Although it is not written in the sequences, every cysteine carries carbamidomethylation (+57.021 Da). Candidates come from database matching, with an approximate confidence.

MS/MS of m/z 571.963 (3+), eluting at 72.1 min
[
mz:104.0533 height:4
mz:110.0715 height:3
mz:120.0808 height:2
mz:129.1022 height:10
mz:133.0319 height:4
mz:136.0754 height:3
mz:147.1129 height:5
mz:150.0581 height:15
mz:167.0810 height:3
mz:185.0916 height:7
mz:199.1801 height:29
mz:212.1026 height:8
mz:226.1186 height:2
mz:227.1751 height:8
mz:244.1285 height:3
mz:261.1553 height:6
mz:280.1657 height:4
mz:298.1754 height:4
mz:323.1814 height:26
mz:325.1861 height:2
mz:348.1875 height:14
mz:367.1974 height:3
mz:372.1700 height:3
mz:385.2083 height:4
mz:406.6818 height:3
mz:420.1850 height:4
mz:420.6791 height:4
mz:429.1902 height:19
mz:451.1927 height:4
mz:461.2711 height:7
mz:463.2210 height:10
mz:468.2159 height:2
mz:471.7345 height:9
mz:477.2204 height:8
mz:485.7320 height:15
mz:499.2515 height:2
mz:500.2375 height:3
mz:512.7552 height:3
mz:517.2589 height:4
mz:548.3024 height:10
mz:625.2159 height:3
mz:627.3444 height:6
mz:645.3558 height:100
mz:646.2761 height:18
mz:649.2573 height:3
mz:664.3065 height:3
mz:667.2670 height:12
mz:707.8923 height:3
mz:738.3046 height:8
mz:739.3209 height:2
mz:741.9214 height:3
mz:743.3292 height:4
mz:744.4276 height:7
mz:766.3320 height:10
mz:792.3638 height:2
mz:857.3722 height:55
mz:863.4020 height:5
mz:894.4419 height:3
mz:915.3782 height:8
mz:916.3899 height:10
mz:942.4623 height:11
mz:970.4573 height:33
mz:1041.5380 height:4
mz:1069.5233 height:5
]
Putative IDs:
1. SGTREDPNLVPSISNK - confident, 99%
Explained intensity: 68%
Bond coverage: 10 of 15
Organism: Homo sapiens
Annotated peaks: y1-H2O = 129.1022 | y1 = 147.1129 | int. PS-H2O = 167.0810 | int. PS = 185.0916 | int. PN = 212.1026 | y2-NH3 = 244.1285 | y2 = 261.1553 | int. PSI-H2O = 280.1657 | int. PSI = 298.1754 | y6^2+ = 323.1814 | int. PNL = 325.1861 | y3 = 348.1875 | b7^2+ = 372.1700 | int. PSIS = 385.2083 | b8-H2O^2+ = 420.1850 | b8-NH3^2+ = 420.6791 | b8^2+ = 429.1902 | y4 = 461.2711 | b9-NH3^2+ = 477.2204 | b9^2+ = 485.7320 | int. PSISN = 499.2515 | y5 = 548.3024 | y6-H2O = 627.3444 | y6 = 645.3558 | b6 = 646.2761 | b7 = 743.3292 | y7 = 744.4276 | b8 = 857.3722 | a9 = 942.4623 | b9 = 970.4573 | b10 = 1069.5233

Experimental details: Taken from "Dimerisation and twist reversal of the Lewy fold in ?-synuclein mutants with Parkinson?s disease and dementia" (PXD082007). The origin of the sample is Homo sapiens. Sample details: material: brain; extract: sarkosyl-insoluble fraction; method: label-free LC-MS/MS, Q Exactive Plus. Digest: trypsin. Fragmentation was done with HCD.